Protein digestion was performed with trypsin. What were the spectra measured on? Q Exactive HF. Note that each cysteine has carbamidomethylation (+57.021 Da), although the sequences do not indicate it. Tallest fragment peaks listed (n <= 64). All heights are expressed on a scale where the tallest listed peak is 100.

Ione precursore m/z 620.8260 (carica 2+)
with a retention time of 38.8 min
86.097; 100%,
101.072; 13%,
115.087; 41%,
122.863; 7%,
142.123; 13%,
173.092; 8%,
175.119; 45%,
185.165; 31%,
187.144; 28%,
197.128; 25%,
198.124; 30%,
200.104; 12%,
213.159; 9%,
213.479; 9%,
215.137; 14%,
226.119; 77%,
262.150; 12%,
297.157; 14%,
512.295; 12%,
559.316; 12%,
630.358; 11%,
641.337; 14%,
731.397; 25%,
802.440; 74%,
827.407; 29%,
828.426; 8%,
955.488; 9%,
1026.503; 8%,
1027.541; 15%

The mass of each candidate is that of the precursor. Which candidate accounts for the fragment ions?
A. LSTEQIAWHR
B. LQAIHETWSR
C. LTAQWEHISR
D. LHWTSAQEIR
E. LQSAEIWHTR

LTAQWEHISR, labeled C. Matched b and y ions per candidate: 1 for A, 2 for B, 8 for C, 1 for D and 2 for E.

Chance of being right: 0.99
Peaks accounted for: y1 (175.12), y2 (262.15), y4 (512.30), y5 (641.34), y6 (827.41), y7 (955.49), y8 (1026.50), b2 (215.14), b2-H2O (197.13), a2 (187.14), int TA (173.09), int AQ (200.10), imm. L/I (86.10), imm. Q (101.07)